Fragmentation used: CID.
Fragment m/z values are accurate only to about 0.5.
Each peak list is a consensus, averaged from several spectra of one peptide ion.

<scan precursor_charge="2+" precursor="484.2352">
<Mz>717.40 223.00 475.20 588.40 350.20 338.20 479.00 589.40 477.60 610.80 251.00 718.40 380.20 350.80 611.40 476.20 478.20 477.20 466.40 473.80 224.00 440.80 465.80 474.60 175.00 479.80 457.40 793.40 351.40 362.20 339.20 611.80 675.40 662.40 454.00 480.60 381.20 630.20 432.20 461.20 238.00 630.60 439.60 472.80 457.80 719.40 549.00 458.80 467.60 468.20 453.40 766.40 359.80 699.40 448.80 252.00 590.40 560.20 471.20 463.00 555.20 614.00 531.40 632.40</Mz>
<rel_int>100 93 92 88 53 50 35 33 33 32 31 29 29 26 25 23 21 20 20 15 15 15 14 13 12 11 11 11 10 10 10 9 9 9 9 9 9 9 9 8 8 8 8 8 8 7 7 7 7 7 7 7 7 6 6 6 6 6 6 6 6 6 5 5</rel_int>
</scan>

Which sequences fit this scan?
SYEIHYR
Estimated confidence: very strong
Not ruled out: nothing close

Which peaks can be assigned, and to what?
175.00 y_1, 223.00 a_2, 251.00 b_2, 338.20 y_2, 362.20 b_3-H2O, 380.20 b_3, 381.20 b_3 13C, 440.80 y_6²⁺, 588.40 y_4, 589.40 y_4 13C, 630.20 b_5, 699.40 y_5-H2O, 717.40 y_5, 718.40 y_5 13C, 793.40 b_6